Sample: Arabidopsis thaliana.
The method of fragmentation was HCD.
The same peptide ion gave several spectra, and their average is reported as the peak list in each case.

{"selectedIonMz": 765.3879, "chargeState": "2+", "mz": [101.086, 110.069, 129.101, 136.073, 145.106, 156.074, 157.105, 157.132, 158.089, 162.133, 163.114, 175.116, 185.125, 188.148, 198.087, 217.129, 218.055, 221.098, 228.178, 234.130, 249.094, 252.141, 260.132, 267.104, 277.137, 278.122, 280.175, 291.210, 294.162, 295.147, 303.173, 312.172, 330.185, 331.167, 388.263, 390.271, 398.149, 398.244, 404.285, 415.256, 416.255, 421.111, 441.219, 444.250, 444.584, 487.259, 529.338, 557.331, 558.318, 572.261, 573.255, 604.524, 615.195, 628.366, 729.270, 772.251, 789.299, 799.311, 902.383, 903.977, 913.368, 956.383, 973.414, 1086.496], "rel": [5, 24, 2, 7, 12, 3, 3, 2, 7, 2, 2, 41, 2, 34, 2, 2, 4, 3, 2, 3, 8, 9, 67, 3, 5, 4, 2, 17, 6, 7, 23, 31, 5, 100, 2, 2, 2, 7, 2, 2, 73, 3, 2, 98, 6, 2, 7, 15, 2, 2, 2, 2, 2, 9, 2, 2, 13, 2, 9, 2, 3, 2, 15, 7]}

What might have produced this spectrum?
[iTRAQ4plex]-DALIALGC[Carbamidomethyl]MEHR
Conf.: firm

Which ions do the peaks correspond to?
110.069 [imm(H)]; 145.106 [whole tag]; 157.105 [y(1)-H2O]; 157.132 [internal AL-CO]; 158.089 [y(1)-NH3]; 175.116 [y(1)]; 185.125 [internal AL]; 218.055 [internal GC[Carbamidomethyl]]; 249.094 [internal EH-H2O]; 260.132 [b(1)]; 267.104 [internal EH]; 294.162 [y(2)-H2O]; 295.147 [y(2)-NH3]; 303.173 [a(2)]; 312.172 [y(2)]; 331.167 [b(2)]; 398.149 [internal MEH]; 416.255 [a(3)]; 421.111 [internal C[Carbamidomethyl]ME]; 444.250 [b(3)]; 529.338 [a(4)]; 557.331 [b(4)]; 628.366 [b(5)]; 789.299 [y(6)]; 902.383 [y(7)]; 956.383 [y(8)-NH3]; 973.414 [y(8)]; 1086.496 [y(9)]

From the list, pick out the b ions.
b1, b2, b3, b4 and b5.

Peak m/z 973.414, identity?
m/z 973.414 is due to y(8), that is, the last 8 residues (ALGCMEHR), charge 1+.